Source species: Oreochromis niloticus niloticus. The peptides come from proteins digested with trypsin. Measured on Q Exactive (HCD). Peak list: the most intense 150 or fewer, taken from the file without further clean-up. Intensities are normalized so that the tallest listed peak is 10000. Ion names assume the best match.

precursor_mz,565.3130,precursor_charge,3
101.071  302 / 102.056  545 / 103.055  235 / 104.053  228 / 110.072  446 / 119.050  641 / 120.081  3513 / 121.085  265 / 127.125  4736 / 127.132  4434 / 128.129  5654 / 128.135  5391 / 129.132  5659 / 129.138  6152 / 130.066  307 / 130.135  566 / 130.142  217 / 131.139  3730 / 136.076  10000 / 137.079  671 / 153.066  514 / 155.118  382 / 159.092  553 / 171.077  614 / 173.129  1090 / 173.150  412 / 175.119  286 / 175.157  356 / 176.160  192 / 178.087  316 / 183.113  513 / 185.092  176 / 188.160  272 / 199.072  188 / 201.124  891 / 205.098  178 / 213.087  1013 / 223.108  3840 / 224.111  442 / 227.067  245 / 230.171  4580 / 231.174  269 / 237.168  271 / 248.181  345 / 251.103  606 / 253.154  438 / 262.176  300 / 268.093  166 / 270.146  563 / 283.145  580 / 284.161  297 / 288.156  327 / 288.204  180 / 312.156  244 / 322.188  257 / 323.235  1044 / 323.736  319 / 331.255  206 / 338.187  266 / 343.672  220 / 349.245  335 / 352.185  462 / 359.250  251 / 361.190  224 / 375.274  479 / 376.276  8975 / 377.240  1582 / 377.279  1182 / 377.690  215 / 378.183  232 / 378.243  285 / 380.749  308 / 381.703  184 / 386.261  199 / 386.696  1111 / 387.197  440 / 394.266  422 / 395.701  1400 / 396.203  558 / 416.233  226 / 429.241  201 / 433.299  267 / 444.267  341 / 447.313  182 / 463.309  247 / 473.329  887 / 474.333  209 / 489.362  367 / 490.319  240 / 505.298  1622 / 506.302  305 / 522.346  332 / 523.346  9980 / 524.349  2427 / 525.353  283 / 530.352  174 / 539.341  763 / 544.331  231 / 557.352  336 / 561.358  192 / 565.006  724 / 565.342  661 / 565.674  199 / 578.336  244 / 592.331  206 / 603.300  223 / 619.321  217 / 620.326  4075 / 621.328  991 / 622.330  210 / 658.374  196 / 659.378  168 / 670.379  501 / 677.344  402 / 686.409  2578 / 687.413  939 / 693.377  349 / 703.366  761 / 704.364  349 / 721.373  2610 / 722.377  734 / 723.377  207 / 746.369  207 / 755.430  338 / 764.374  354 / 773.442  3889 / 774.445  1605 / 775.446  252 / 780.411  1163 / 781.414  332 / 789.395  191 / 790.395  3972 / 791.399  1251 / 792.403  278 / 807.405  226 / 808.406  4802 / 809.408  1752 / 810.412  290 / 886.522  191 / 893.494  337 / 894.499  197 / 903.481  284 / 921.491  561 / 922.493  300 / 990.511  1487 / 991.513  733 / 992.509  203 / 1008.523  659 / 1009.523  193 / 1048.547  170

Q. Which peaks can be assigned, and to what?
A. 376.28 y1 +K[TMT6plex]; 523.35 y2 +F; 262.18 y2++; 686.41 y3 +Y; 773.44 y4 +S; 886.52 y5 +I; 377.24 b1 +[TMT6plex]-F; 505.30 b2 +Q; 620.33 b3 +D; 721.37 b4 +T; 808.41 b5 +S; 921.49 b6 +I; 1008.52 b7 +S; 359.25 y1-NH3; 755.43 y4-H2O; 603.30 b3-NH3; 703.37 b4-H2O; 790.40 b5-H2O; 903.48 b6-H2O; 990.51 b7-H2O; 349.25 a1; 592.33 a3; 693.38 a4; 780.41 a5; 893.49 a6; 173.13 internal SI-CO; 183.11 internal SI-H2O; 201.12 internal SI; 223.11 internal SY-CO; 251.10 internal SY; 270.15 internal SIS-H2O; 288.16 internal SIS; 101.07 imm(Q); 120.08 imm(F); 136.08 imm(Y); 230.17 cleaved tag; 127.13 reporter ion; 127.13 reporter ion; 128.13 reporter ion; 128.14 reporter ion; 129.13 reporter ion; 129.14 reporter ion; 130.14 reporter ion; 130.14 reporter ion; 131.14 reporter ion; 121.09 imm(F) iso1; 137.08 imm(Y) iso1; 224.11 internal SY-CO iso1; 231.17 cleaved tag iso1; 377.28 y1 iso1; 506.30 b2 iso1; 524.35 y2 iso1; 525.35 y2 iso2; 621.33 b3 iso1; 622.33 b3 iso2; 687.41 y3 iso1; 704.36 b4-H2O iso1; 722.38 b4 iso1; 723.38 b4 iso2; 774.45 y4 iso1; 775.45 y4 iso2; 781.41 a5 iso1; 791.40 b5-H2O iso1; 792.40 b5-H2O iso2; 809.41 b5 iso1; 810.41 b5 iso2; 894.50 a6 iso1; 922.49 b6 iso1; 991.51 b7-H2O iso1; 992.51 b7-H2O iso2; 1009.52 b7 iso1

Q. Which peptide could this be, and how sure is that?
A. [TMT6plex]-FQDTSISYFK[TMT6plex]
Chance of being right: 0.99

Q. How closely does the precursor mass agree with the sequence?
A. The mass error is +2.5 ppm, as the calculated m/z is 565.3116.

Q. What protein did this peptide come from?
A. FERM domain containing kindlin 3b (FERMT3, I3JCW0), residues 364 to 373.